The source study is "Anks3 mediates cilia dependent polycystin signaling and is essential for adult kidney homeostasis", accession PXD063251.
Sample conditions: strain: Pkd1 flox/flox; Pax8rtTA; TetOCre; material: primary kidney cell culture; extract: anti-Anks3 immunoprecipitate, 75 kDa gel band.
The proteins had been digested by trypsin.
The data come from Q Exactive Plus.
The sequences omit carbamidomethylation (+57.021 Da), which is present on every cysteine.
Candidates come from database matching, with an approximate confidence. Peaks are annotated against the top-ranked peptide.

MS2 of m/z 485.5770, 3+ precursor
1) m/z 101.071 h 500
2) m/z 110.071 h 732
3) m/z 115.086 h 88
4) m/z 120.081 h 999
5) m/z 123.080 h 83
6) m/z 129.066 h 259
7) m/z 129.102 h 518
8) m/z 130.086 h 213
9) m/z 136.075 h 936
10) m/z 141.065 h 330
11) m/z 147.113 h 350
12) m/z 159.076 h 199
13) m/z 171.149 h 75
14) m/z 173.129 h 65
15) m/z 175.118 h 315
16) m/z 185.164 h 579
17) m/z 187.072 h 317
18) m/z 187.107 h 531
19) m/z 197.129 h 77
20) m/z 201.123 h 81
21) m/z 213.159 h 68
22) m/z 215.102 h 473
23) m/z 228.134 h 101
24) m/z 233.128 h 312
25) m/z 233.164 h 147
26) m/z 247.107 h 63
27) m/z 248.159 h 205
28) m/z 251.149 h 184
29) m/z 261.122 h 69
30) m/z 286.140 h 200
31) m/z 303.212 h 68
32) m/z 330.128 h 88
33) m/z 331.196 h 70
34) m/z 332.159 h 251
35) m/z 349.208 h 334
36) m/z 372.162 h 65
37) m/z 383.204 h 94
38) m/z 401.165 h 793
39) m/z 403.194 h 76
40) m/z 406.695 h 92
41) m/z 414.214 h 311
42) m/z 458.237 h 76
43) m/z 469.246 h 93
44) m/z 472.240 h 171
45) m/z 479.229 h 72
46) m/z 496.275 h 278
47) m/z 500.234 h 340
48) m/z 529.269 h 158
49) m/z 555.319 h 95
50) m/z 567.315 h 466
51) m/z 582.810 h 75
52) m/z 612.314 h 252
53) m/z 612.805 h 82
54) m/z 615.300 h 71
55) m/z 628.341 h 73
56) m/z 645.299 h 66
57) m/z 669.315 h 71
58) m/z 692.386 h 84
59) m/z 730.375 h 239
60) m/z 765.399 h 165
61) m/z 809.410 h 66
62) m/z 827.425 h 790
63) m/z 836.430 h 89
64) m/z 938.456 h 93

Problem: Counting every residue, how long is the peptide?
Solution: The peptide has 13 residues.

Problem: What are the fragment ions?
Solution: 101.071: Q immonium, 120.081: F immonium, 129.102: y1-H2O+, 130.086: y1-NH3+, 136.075: Y immonium, 147.113: y1+, 159.076: a2+, 187.072: b2+, 187.107: internal DV-CO, 215.102: internal DV, 228.134: internal VQ, 233.128: internal PY-CO, 248.159: y2+, 261.122: internal PY, 286.140: b3+, 330.128: internal DVD, 331.196: y3-H2O+, 332.159: internal PYA, 349.208: y3+, 401.165: b4+, 414.214: y7++, 469.246: y8-H2O++, 472.240: a5+, 479.229: internal PYAF, 496.275: y4+, 500.234: b5+, 567.315: y5+, 730.375: y6+, 809.410: y7-H2O+, 827.425: y7+, 938.456: y8-NH3+

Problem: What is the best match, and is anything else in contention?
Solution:
1. ADVDVQPYAFTTK - confident, 99%

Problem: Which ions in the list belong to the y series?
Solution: y1, y2, y3, y4, y5, y6 and y7.

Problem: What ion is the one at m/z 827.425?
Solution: What appears at m/z 827.425 is y7+, namely the last 7 residues (PYAFTTK), charge 1+.

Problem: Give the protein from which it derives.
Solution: GTP-binding protein 4 (Gtpbp4, Q99ME9), residues 191 to 203.

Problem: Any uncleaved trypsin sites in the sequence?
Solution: There are none.